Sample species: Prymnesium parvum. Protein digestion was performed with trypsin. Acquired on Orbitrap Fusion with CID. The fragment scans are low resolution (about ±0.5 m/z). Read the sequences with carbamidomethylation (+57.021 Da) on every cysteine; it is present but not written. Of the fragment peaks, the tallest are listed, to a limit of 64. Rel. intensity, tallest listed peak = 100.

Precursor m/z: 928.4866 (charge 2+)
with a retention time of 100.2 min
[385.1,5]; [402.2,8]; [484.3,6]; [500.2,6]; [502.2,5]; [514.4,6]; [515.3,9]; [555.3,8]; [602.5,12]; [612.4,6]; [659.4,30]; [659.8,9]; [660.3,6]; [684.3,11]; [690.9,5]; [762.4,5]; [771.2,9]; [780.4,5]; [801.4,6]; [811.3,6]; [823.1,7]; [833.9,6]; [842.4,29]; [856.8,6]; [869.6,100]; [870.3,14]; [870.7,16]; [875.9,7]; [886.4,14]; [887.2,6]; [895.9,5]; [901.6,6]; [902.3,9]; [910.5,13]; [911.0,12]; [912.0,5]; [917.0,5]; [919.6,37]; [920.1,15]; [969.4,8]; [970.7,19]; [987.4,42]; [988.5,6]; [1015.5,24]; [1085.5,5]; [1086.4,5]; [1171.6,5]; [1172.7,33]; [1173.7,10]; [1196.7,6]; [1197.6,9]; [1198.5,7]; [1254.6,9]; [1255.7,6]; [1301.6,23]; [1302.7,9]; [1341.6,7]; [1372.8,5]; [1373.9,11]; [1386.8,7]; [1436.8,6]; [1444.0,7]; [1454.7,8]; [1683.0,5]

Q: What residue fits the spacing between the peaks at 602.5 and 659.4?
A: Taking the difference yields 56.9, in agreement with glycine (G), residue mass 57.0.

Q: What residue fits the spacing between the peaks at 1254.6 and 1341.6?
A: The spacing of 87.0 matches serine (S), whose residue mass is 87.0.

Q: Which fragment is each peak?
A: 402.2 y3; 484.3 b5; 515.3 y4; 555.3 b6; 602.5 y5; 659.4 y6; 684.3 b7; 869.6 y8; 886.4 b9; 919.6 p-H2O^2; 969.4 b10-H2O; 970.7 y9; 987.4 b10; 988.5 b10 isotope; 1085.5 y10; 1172.7 y11; 1173.7 y11 isotope; 1197.6 b12; 1198.5 b12 isotope; 1254.6 b13; 1255.7 b13 isotope; 1301.6 y12; 1302.7 y12 isotope; 1341.6 b14; 1372.8 y13; 1436.8 b15-H2O; 1454.7 b15

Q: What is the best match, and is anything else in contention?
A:
  LLADAAESDTPLGSLNLR (very high)

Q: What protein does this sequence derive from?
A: Uncharacterized protein (AB1Y20_023440, A0AB34JH11), residues 28 to 45.

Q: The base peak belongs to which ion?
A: The ion at m/z 869.6 is y8, corresponding to the last 8 residues (PLGSLNLR), charge 1+.

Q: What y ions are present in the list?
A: y3, y4, y5, y6, y8, y9, y10, y11, y12 and y13.